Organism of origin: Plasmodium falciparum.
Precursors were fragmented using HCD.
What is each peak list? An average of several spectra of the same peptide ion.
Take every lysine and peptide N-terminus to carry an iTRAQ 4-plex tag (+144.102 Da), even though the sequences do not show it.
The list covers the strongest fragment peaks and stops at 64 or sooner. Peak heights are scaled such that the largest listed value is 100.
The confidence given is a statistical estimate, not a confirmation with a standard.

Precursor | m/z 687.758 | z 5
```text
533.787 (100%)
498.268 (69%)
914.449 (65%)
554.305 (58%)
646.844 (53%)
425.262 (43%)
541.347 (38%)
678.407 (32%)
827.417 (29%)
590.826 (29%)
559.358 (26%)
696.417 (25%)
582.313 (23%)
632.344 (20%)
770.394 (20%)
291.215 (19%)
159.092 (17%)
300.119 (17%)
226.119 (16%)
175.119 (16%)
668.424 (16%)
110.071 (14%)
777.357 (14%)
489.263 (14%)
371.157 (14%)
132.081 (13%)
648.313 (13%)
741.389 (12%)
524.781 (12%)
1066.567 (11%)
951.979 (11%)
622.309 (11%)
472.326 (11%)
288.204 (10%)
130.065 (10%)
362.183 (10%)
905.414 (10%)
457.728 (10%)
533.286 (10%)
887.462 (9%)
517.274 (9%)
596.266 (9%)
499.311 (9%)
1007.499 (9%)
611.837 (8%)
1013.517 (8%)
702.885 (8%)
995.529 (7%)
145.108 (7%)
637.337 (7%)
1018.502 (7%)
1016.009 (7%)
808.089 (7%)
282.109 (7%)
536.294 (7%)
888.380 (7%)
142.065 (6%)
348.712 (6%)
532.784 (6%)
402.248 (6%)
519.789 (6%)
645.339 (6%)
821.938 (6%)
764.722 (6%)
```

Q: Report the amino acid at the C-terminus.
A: Arginine (R).

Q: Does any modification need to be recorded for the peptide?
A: No modifications to list.

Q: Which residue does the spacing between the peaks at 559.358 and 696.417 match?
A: The interval measures 137.059 and matches histidine (H), residue mass 137.059.

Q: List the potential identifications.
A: LTLSHPSDAPQIQEMKEDLVSSWEHIR (0.99)

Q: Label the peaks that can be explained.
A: imm. H at 110.07, intact tag at 145.11, imm. W at 159.09, y1 at 175.12, internal PQ at 226.12, internal PSD-H2O at 282.11, y2 at 288.20, internal PSD at 300.12, b5^2 at 348.71, y5-NH3^2 at 362.18, internal PSDA at 371.16, internal KE at 402.25, y3 at 425.26, y7^2 at 457.73, b3 at 472.33, b8-H2O^2 at 489.26, b8^2 at 498.27, internal KED at 517.27, b9-H2O^2 at 524.78, internal EMK at 533.29, b9^2 at 533.79, y4-H2O at 536.29, b4-H2O at 541.35, y4 at 554.31, b4 at 559.36, b10^2 at 582.31, internal PSDAPQ at 596.27, b11-H2O^2 at 637.34, internal MKED at 648.31, a5 at 668.42, b5-H2O at 678.41, b5 at 696.42, b12^2 at 702.89, b18^3 at 770.39, b19^3 at 808.09, y12^2 at 821.94, y6 at 827.42, y13^2 at 887.46, y7 at 914.45, y14^2 at 951.98, b8 at 995.53, y15-NH3^2 at 1007.50, y8 at 1013.52, y15^2 at 1016.01, b9 at 1066.57